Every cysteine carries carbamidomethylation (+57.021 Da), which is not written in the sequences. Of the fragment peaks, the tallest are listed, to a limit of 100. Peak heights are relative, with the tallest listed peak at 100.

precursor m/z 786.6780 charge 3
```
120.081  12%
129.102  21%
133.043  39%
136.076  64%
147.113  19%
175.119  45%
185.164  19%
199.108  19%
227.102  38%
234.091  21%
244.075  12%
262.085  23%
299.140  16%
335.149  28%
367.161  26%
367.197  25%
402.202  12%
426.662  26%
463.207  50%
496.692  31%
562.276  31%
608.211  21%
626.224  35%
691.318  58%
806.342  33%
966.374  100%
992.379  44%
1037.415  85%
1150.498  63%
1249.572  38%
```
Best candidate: CTYSNPEGTVVLACDEVQCR (0.99)
Formula: C95H152N28O36S3
Error: +1.5 ppm
Intensity explained: 80%
Protein's organism: Equus caballus
Observed mass: 2357.012 Da
Residues the ladder does not order: C1-T2, Y3-N5, P6-V10
Peak annotations: 133.04 -> a1 | 136.08 -> immonium Y | 175.12 -> y1 | 199.11 -> internal PE-CO | 227.10 -> internal PE | 234.09 -> a2 | 244.08 -> b2-H2O | 262.09 -> b2 | 335.15 -> y2 | 463.21 -> y3 | 562.28 -> y4 | 608.21 -> b5-H2O | 626.22 -> b5 | 691.32 -> y5 | 806.34 -> y6 | 966.37 -> y7 | 992.38 -> b9-H2O | 1037.42 -> y8 | 1150.50 -> y9 | 1249.57 -> y10

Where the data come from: The sample under study is from Equus caballus. The sample: material: synovial fluid; extract: ProteoMiner depleted. Digestion enzyme: trypsin. Note that the instrument was Q Exactive.